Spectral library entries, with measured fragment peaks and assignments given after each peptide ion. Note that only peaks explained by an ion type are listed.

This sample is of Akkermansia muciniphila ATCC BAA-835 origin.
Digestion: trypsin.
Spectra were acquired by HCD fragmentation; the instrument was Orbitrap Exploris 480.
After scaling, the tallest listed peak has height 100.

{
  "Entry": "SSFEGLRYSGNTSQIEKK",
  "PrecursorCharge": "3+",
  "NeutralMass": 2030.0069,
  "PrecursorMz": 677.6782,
  "mz": [102.0550, 120.0807, 129.1022, 147.0761, 147.1131, 175.0712, 275.2079, 304.1303, 404.2503, 619.6573, 648.6649, 705.8755, 732.4292, 762.4105, 781.9124, 782.4054, 790.9234, 846.4328, 855.4448, 920.4655, 928.9783, 963.9863, 972.4998, 972.9968],
  "intensity": [12, 98, 100, 35, 12, 31, 21, 30, 9, 21, 15, 10, 19, 12, 10, 19, 86, 23, 86, 12, 79, 10, 11, 18],
  "assignment": ["immonium E", "immonium F", "y1-H2O", "a2", "y1", "b2", "y2", "b3-H2O", "y3", "y16 3+", "y17 3+", "y12 2+", "y6", "y13 2+", "y14-H2O 2+", "y14-NH3 2+", "y14 2+", "y15-H2O 2+", "y15 2+", "y16-NH3 2+", "y16 2+", "y17-NH3 2+", "y17 2+", "y17 2+ M+1"]
}
Confidence: 99%